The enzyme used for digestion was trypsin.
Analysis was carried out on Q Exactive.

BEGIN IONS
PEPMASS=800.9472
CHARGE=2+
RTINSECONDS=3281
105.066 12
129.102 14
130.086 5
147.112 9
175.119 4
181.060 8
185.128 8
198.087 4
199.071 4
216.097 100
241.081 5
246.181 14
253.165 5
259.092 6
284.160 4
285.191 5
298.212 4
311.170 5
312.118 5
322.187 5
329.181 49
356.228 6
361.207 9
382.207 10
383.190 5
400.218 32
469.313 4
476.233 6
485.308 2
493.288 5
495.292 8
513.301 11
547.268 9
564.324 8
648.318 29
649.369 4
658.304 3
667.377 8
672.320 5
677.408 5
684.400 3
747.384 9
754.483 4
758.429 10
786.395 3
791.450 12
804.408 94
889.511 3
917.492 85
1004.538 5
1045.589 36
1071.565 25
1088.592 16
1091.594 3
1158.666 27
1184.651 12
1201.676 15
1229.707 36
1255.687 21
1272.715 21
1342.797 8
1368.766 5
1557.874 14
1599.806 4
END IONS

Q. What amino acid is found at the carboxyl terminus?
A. The residue is lysine (K).

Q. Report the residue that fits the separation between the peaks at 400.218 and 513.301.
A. Subtraction gives 113.083, which matches the residue mass of leucine or isoleucine (L/I) (113.084).

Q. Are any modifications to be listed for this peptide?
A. Yes, this peptide has carbamylation on K6.

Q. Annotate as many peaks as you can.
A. 147.11 is y1 +K, 246.18 is y2 +V, 361.21 is y3 +D, 476.23 is y4 +D, 547.27 is y5 +A, 648.32 is y6 +T, 747.38 is y7 +V, 804.41 is y8 +G, 917.49 is y9 +L, 1088.59 is y10 +K(+43.01), 1201.68 is y11 +L, 1272.72 is y12 +A, 216.10 is b2 +SQ, 329.18 is b3 +I, 400.22 is b4 +A, 513.30 is b5 +L, 684.40 is b6 +K(+43.01), 129.10 is y1-H2O, 130.09 is y1-NH3, 786.40 is y8-H2O, 1071.57 is y10-NH3, 1184.65 is y11-NH3, 1255.69 is y12-NH3, 1368.77 is y13-NH3, 198.09 is b2-H2O, 199.07 is b2-NH3, 311.17 is b3-H2O, 382.21 is b4-H2O, 383.19 is b4-NH3, 495.29 is b5-H2O, 667.38 is b6-NH3, 485.31 is a5, 185.13 is int IA, 285.19 is int LK(+43.01), 298.21 is int IAL, 356.23 is int ALK(+43.01), 469.31 is int IALK(+43.01)

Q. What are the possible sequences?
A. SQIALK(+43.01)LGVTADDVK (prob. 0.90)

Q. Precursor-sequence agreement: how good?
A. With a calculated m/z of 800.9489, the error comes to -2.1 ppm.

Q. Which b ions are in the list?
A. b2, b3, b4, b5 and b6.

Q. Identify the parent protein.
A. Malate dehydrogenase, cytoplasmic (Mdh1, P14152), residues 165 to 179.

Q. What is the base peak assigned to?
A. For m/z 216.097, the assignment is b2: the first 2 residues (SQ), charge 1+.